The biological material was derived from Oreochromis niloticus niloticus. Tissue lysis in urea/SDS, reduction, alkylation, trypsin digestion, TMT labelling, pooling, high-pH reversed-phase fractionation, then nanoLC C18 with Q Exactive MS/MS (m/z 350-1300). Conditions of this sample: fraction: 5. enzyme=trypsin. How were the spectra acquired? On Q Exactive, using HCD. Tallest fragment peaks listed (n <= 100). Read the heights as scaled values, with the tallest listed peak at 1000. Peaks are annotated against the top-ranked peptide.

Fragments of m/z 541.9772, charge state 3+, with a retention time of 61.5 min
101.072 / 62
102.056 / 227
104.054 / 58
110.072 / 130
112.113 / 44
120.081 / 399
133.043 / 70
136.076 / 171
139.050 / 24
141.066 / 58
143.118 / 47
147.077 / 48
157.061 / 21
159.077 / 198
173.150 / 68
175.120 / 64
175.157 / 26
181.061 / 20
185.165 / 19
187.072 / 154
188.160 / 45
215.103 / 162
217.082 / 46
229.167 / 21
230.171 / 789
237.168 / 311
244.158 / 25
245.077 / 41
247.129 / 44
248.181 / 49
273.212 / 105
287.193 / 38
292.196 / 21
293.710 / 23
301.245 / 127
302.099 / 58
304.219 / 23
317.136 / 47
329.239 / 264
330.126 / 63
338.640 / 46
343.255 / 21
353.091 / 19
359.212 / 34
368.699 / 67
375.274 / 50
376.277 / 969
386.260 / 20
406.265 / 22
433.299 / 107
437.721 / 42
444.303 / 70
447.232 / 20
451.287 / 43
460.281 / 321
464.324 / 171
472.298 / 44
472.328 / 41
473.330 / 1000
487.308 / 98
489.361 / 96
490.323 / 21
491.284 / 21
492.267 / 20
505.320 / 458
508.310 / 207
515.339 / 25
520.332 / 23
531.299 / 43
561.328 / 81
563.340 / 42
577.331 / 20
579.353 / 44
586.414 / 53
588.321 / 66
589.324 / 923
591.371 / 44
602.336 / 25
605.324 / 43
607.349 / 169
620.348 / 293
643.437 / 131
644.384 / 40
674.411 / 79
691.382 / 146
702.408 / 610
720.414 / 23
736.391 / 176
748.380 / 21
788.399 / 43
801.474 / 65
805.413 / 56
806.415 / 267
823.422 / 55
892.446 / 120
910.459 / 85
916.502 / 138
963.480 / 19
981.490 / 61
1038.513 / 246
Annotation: 376.277 (y1); 473.330 (y2); 237.168 (y2^2+); 586.414 (y3); 293.710 (y3^2+); 643.437 (y4); 329.239 (b1); 460.281 (b2); 607.349 (b3); 736.391 (b4); 823.422 (b5); 910.459 (b6); 981.490 (b7); 1038.513 (b8); 805.413 (b5-H2O); 892.446 (b6-H2O); 963.480 (b7-H2O); 301.245 (a1); 579.353 (a3); 102.056 (imm E); 104.054 (imm M); 120.081 (imm F); 230.171 (tag ion)
Peptide call: (tmt)-VMFESSAGLPK(tmt)
Confidence: very high, 99%
Alternative assignments: nothing close
Modifications: a TMT 6/10/11-plex tag on the N-terminus and a TMT 6/10/11-plex tag on K11; Elemental formula: C68[13C]8H124N14[15N]2O20S; Precursor mass error: -0.6 ppm; Explained intensity: 46%; Bonds covered: 10 of 10; Taxon: Oreochromis niloticus; Neutral mass: 1622.910 Da